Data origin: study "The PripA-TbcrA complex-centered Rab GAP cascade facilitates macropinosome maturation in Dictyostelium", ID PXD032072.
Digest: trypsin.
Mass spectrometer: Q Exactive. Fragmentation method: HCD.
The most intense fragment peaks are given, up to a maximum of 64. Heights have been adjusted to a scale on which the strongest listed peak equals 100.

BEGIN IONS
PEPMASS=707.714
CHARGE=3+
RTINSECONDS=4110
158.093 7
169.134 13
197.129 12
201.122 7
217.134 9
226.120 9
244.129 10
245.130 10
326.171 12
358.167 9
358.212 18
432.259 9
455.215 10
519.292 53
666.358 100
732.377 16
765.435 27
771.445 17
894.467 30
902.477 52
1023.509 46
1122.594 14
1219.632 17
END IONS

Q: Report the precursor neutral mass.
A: First m/z − 1.00728, then × 3: 2120.120 Da.

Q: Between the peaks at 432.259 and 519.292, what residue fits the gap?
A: Gap of 87.033 observed, consistent with residue mass 87.032 for serine (S).

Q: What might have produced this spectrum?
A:
- AVDKPFLMPVEEVFSISGR (confident)

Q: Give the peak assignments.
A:
m/z 666.358: y6
m/z 519.292: y5
m/z 902.477: b8
m/z 1023.509: y9
m/z 894.467: y8
m/z 765.435: y7
m/z 358.212: int PFL
m/z 771.445: b7
m/z 1219.632: y11
m/z 732.377: y13++
m/z 1122.594: y10
m/z 169.134: int PV-CO
m/z 197.129: int PV
m/z 326.171: int PVE
m/z 245.130: int PF
m/z 244.129: int DK
m/z 455.215: int PVEE
m/z 432.259: y4
m/z 217.134: int PF-CO
m/z 201.122: int SI
m/z 158.093: y1-NH3

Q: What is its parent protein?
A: Elongation factor Tu, mitochondrial (tufm, Q54HB2), residues 236 to 254.

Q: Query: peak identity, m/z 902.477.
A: m/z 902.477, ion b8, the first 8 residues (AVDKPFLM), charge 1+.

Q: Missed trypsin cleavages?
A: No missed sites.

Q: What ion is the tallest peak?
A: m/z 666.358 is labelled y6, which refers to the last 6 residues (FSISGR), charge 1+.